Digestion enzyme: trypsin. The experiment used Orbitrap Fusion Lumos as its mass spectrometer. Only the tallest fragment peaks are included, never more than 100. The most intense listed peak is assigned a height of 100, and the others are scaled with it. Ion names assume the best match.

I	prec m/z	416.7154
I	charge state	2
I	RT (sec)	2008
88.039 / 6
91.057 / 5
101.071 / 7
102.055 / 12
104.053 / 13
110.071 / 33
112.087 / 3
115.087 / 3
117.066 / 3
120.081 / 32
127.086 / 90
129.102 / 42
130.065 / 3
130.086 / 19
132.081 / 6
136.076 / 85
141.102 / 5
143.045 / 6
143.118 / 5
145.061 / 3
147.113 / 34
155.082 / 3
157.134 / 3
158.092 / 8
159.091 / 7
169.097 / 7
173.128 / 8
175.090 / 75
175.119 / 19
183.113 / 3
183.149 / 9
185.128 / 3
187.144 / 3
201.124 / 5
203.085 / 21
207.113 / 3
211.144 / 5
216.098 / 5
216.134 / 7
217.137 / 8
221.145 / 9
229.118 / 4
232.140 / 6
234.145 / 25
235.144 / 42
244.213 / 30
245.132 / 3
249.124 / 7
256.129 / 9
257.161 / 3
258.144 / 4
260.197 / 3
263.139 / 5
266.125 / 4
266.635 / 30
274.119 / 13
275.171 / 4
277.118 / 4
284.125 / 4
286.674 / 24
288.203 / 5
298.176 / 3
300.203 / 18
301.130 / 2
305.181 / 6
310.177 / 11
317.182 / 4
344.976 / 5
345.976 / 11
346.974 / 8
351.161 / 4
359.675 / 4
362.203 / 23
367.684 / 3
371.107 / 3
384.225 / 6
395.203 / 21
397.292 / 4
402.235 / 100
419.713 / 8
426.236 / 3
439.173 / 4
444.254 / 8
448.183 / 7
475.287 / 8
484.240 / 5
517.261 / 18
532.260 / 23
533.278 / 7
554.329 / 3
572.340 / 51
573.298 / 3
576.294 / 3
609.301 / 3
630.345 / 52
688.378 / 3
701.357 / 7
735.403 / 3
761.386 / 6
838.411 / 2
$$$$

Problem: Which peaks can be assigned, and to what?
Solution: {"88.039": "imm. D", "104.053": "imm. M", "129.102": "y1-H2O", "130.086": "y1-NH3", "147.113": "y1", "175.090": "a2", "203.085": "b2", "216.134": "y2-H2O", "234.145": "y2", "256.129": "int PAS", "284.125": "int DPA", "305.181": "y3", "384.225": "y4-H2O", "402.235": "y4", "517.261": "y5", "630.345": "y6", "761.386": "y7"}

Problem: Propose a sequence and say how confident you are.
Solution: AMLDPASK
Probability correct: 0.99